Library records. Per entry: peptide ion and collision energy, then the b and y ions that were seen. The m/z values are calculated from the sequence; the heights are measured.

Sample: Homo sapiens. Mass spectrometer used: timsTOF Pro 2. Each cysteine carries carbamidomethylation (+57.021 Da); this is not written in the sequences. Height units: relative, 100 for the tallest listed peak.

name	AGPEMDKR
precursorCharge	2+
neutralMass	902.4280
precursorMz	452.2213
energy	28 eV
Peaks
775.377/100.0 [y6],
678.324/63.4 [y5],
226.119/61.6 [b3],
418.241/50.9 [y3],
832.398/41.1 [y7]

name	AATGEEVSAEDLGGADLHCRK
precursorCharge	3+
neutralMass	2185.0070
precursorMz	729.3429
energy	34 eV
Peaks
478.740/100.0 [y8^2],
563.793/95.0 [y10^2],
764.862/86.8 [y14^2],
430.193/69.8 [b5],
971.950/59.8 [y18^2],
1022.474/57.2 [y19^2],
685.828/52.8 [y12^2],
721.346/44.7 [y13^2],
814.396/44.7 [y15^2],
878.918/30.8 [y16^2],
658.304/30.2 [b7],
559.236/23.9 [b6],
1126.579/22.6 [y10],
745.336/20.1 [b8],
943.439/17.6 [y17^2]

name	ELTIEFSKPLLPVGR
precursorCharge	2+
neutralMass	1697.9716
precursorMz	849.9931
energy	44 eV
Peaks
751.482/100.0 [y7],
1271.725/81.6 [b11],
820.409/66.7 [b7],
966.609/64.0 [y9],
541.346/60.5 [y5],
1242.720/50.0 [y11],
879.577/47.4 [y8],
586.308/46.5 [b5],
428.262/44.7 [y4],
654.430/43.8 [y6],
733.377/38.6 [b6],
1113.678/37.7 [y10],
948.504/36.8 [b8],
1467.846/36.0 [b13],
344.182/32.4 [b3],
457.266/21.1 [b4]

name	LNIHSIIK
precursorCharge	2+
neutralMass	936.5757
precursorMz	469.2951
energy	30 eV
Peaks
678.393/100.0 [b6],
565.309/98.2 [b5],
597.372/82.5 [y5],
791.477/79.5 [b7],
260.197/53.0 [y2],
228.134/48.8 [b2],
824.499/47.6 [y7],
460.313/43.4 [y4],
373.281/36.7 [y3],
478.277/36.1 [b4],
710.456/31.9 [y6]

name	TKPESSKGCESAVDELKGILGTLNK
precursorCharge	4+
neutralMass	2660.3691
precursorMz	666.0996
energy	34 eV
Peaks
645.393/100.0 [y6],
952.493/85.1 [y18^2],
472.300/80.1 [y9^2],
758.477/62.1 [y7],
650.877/61.5 [y12^2],
738.835/60.9 [b14^2],
456.245/55.9 [b4],
593.364/54.1 [y11^2],
532.309/52.8 [y5],
1060.057/49.7 [y20^2],
543.277/46.0 [b5],
943.594/46.0 [y9],
815.499/45.3 [y8],
230.150/44.7 [b2],
528.842/43.5 [y10^2],
735.930/42.8 [y14^2],
1144.576/42.2 [b22^2],
803.357/35.4 [b15^2],
1103.573/34.8 [y21^2],
374.240/33.5 [y3],
681.322/32.3 [b13^2],
1191.531/29.8 [b11],
758.404/28.0 [b7],
261.156/20.5 [y2],
1056.678/13.0 [y10]

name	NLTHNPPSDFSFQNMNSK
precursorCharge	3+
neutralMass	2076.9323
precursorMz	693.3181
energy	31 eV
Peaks
479.228/100.0 [y4],
431.214/84.3 [b8^2],
605.778/80.4 [b11^2],
580.284/79.4 [b5],
955.430/58.8 [y8],
593.271/57.9 [y5],
1401.610/57.9 [y12],
1123.517/55.9 [b10],
721.330/54.9 [y6],
1217.526/48.0 [y10],
562.262/45.1 [b10^2],
868.398/17.7 [y7]

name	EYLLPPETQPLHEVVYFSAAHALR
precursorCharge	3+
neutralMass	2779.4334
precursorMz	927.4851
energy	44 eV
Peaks
1131.587/100.0 [y20^2],
1188.129/86.9 [y21^2],
1083.061/83.3 [y19^2],
872.474/82.1 [y8],
1071.536/69.0 [b9],
519.281/66.7 [b4],
293.113/65.5 [b2],
725.405/64.3 [y7],
406.197/63.1 [b3],
1233.674/45.2 [y11],
873.459/36.9 [b15^2],
1134.605/25.0 [y10],
1035.537/21.4 [y9],
1072.041/10.7 [b18^2]

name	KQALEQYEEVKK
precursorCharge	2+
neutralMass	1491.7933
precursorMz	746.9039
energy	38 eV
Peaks
374.276/100.0 [y3],
441.282/83.2 [b4],
1346.695/81.2 [b11],
257.161/71.3 [b2],
990.489/66.4 [b8],
795.425/64.4 [y6],
1236.647/60.4 [y10],
698.383/58.4 [b6],
632.361/52.5 [y5],
1119.532/52.5 [b9],
861.446/50.5 [b7],
503.319/41.6 [y4],
570.325/41.6 [b5],
1165.610/31.7 [y9],
1218.600/27.7 [b10],
1052.526/23.8 [y8],
923.483/9.9 [y7]

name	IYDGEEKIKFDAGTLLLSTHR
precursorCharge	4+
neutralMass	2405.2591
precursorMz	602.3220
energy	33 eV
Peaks
613.342/100.0 [y5],
726.426/62.2 [y6],
312.178/47.9 [y2],
500.258/39.3 [y4],
1068.616/18.6 [y10],
997.579/6.4 [y9],
1008.050/6.4 [y18^2]

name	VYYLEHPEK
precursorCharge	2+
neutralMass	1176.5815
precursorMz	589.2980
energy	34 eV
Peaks
263.139/100.0 [b2],
539.286/75.4 [b4],
805.388/70.9 [b6],
752.394/60.9 [y6],
639.310/50.9 [y5],
915.457/50.9 [y7],
902.441/42.7 [b7],
510.267/37.3 [y4],
1078.520/32.7 [y8]

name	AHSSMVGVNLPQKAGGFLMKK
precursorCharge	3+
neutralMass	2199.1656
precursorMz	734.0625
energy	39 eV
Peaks
996.542/100.0 [y19^2],
659.389/57.2 [y12^2],
613.276/56.7 [b6],
843.990/51.9 [y16^2],
739.383/48.6 [b15^2],
490.292/47.6 [y9^2],
275.208/45.7 [y2],
498.750/45.7 [b10^2],
953.026/45.7 [y18^2],
385.187/45.2 [b8^2],
514.208/42.8 [b5],
296.135/38.0 [b3],
716.411/37.5 [y13^2],
909.510/37.5 [y17^2],
406.248/36.1 [y3],
1204.687/35.1 [y11],
996.493/33.6 [b10],
1107.634/33.6 [y10],
602.847/33.2 [y11^2],
769.366/33.2 [b8],
794.456/33.2 [y15^2],
426.244/32.7 [y8^2],
442.208/32.7 [b9^2],
883.409/32.2 [b9],
851.481/29.8 [y8],
1431.814/29.3 [y13],
554.321/27.4 [y10^2],
209.103/26.4 [b2],
1093.546/25.5 [b11],
670.298/23.1 [b7],
723.422/21.2 [y6],
979.576/10.6 [y9],
780.444/4.3 [y7]

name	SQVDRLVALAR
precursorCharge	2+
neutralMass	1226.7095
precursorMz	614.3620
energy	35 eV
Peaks
586.294/100.0 [b5],
529.346/46.0 [y5],
982.568/35.5 [b9],
642.430/34.2 [y6],
869.484/20.4 [b8],
1053.605/17.1 [b10]

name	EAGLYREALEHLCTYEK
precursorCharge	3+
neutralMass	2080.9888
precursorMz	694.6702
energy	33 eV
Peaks
691.857/100.0 [b12^2],
632.306/89.5 [y10^2],
502.264/69.2 [b9^2],
700.297/66.5 [y5],
439.219/65.7 [y3],
1382.706/52.4 [b12],
941.462/51.0 [y15^2],
813.381/48.2 [y6],
635.315/40.6 [b11^2],
540.245/39.2 [y8^2],
475.724/35.7 [y7^2],
1132.563/35.7 [b10],
822.396/34.3 [b14^2],
890.437/33.6 [b8],
690.357/30.1 [b6]